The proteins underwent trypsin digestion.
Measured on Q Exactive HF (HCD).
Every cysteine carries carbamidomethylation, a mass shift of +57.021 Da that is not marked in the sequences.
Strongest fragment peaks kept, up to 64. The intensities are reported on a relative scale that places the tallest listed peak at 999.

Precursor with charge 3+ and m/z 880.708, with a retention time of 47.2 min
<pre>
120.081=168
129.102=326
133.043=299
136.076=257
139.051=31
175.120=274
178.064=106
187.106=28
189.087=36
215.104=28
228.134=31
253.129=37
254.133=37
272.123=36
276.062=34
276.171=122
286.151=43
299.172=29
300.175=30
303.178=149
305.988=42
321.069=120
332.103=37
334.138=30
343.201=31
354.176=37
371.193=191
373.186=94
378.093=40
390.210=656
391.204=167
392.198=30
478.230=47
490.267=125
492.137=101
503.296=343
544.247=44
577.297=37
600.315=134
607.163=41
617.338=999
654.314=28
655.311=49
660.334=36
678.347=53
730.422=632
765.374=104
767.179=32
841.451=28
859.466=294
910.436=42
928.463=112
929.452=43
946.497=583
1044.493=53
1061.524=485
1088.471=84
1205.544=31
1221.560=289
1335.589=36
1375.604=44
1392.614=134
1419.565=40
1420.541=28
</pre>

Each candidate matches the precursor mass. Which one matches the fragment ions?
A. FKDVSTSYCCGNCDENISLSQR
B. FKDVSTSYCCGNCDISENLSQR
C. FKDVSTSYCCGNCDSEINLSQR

C: FKDVSTSYCCGNCDSEINLSQR.

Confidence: 0.99
What each peak is:
y1 175.120
y2 303.178
y3 390.210
y4 503.296
y5 617.338
y6 730.422
y7 859.466
y8 946.497
y9 1061.524
y10 1221.560
y11 1335.589
y12 1392.614
b2 276.171
b3 391.204
b4 490.267
b5 577.297
b6 678.347
b7 765.374
b9 1088.471
b12 1419.565
y2-NH3 286.151
y5-NH3 600.315
y7-H2O 841.451
y9-NH3 1044.493
y12-NH3 1375.604
b3-H2O 373.186
b6-H2O 660.334
b8-H2O 910.436
int. VS 187.106
int. ST 189.087
int. DV 215.104
int. IN 228.134
int. CC 321.069
int. CGN 332.103
int. KDV 343.201
int. CCG 378.093
int. CCGN 492.137
imm. F 120.081
imm. C(cam) 133.043
imm. Y 136.076